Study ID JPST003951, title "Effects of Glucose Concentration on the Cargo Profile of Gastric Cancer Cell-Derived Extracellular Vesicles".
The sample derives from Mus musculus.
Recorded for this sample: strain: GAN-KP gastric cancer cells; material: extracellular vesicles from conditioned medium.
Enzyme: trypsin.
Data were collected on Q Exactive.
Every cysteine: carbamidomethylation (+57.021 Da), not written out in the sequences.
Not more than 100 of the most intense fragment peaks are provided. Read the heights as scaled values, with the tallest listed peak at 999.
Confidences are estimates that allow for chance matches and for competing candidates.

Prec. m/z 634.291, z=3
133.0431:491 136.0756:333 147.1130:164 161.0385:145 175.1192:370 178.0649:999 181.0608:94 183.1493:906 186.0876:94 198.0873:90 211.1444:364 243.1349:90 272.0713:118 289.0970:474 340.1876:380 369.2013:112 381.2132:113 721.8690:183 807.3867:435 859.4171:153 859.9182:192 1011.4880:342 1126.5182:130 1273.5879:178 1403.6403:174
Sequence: CQPIEFDSTGNRDYAK, strong, 90%
Mods: only the fixed ones | Formula: C80H121N23O29S | Calculated monoisotopic mass: 1899.8421 Da | Intensity explained: 38% | Organism: Mus musculus | Precursor neutral mass: 1899.851 Da
Peaks accounted for:
mz,ion
133.04,a1
136.08,Imm-Y
147.11,y1
272.07,b2-NH3
289.10,b2
340.19,internal PIE
381.21,y3
1011.49,y9
1126.52,y10
1273.59,y11